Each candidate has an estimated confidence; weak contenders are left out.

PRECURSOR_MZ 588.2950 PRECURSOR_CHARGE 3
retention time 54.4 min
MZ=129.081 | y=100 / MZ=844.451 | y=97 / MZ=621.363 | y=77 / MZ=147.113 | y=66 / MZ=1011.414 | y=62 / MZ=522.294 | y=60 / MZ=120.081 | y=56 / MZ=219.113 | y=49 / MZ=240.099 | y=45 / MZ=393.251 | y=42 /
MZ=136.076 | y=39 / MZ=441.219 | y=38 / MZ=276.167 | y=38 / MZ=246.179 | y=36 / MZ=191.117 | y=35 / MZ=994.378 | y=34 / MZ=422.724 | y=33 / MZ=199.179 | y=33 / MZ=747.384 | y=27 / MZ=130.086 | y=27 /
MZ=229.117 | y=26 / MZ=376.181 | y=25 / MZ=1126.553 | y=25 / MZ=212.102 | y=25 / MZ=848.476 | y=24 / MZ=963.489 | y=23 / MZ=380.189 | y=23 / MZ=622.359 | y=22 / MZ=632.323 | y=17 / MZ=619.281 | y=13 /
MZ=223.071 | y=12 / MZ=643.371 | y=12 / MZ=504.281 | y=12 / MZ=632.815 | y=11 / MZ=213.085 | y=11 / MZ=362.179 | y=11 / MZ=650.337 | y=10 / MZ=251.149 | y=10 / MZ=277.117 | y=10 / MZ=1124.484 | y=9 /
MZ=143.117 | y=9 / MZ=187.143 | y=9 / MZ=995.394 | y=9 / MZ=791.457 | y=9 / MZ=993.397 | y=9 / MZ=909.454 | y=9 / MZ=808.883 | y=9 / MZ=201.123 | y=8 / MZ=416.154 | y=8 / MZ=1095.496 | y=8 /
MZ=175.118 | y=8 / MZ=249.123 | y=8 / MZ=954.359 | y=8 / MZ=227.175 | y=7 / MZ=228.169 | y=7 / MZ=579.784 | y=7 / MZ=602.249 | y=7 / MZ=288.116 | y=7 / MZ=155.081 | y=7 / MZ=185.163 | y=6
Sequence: EQELHYDGGLVEFVK
Est. probability: 0.99
Could also be: none
Mods: none
Elemental formula: C80H119N19O26
Calculated mass: 1761.8574 Da
Error: +3.3 ppm
Matched intensity: 45%
Bonds covered: 8 of 14
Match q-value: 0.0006
Precursor neutral mass: 1761.863 Da
Residues whose order the peaks leave open: E1-L4, H5-D7, G9-L10
Peak identities: [(120.081, "imm(F)"), (130.086, "y1-NH3"), (136.076, "imm(Y)"), (147.113, "y1"), (201.123, "int VE-CO"), (229.117, "int VE"), (240.099, "b2-H2O"), (246.179, "y2"), (249.123, "int EF-CO"), (251.149, "int LH"), (277.117, "int EF"), (393.251, "y3"), (416.154, "int HYD"), (504.281, "y4-H2O"), (522.294, "y4"), (619.281, "b5-H2O"), (621.363, "y5"), (632.323, "y11(2+)"), (791.457, "y7"), (808.883, "b14(2+)"), (848.476, "y8"), (1011.414, "b9-H2O")]

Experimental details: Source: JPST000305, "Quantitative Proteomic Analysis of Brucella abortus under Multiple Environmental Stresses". Origin (species): Brucella abortus. Sample details: strain: 104-M; material: cells. The digest was prepared with trypsin. Instrument used: Q Exactive.